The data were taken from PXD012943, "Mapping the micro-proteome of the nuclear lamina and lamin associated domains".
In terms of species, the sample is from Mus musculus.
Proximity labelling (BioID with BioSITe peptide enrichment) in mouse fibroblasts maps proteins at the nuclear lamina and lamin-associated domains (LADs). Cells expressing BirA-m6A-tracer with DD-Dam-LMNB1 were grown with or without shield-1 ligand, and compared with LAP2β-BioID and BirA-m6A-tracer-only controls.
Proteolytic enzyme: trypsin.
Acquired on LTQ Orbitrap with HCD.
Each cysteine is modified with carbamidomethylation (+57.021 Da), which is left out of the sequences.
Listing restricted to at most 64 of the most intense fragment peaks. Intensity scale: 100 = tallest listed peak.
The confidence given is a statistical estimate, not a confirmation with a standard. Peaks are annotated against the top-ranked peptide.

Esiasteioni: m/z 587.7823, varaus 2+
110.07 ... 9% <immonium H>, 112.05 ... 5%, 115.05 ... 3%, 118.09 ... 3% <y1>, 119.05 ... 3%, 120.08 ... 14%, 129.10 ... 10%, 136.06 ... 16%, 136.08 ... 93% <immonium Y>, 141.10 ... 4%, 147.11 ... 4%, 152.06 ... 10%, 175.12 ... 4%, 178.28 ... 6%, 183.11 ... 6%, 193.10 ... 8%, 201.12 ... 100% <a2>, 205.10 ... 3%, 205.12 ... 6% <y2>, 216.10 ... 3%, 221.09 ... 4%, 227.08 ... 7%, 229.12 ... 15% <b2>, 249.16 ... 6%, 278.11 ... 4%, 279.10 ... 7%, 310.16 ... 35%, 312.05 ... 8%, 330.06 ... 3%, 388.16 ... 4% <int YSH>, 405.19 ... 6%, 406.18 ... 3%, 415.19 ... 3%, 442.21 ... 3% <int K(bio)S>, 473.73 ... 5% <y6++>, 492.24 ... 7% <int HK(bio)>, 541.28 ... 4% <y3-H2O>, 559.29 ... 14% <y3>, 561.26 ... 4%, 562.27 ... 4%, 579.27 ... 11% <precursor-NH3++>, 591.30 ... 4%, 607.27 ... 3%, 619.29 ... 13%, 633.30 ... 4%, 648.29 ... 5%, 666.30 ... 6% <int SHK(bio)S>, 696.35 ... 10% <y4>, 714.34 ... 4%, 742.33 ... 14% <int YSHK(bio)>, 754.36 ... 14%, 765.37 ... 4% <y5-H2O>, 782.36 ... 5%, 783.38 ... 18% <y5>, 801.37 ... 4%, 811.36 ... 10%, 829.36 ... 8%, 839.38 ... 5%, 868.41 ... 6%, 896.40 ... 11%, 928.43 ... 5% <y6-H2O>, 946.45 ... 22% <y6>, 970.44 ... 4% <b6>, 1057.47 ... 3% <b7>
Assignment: DLYSHK(bio)SV, 0.90
Formula: C52H79N13O16S; Theoretical neutral mass: 1173.5488 Da; Bond coverage: 6 of 7; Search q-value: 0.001; Protein: Cyclic AMP-dependent transcription factor ATF-1 (Atf1, P81269); Protein's organism: Mus musculus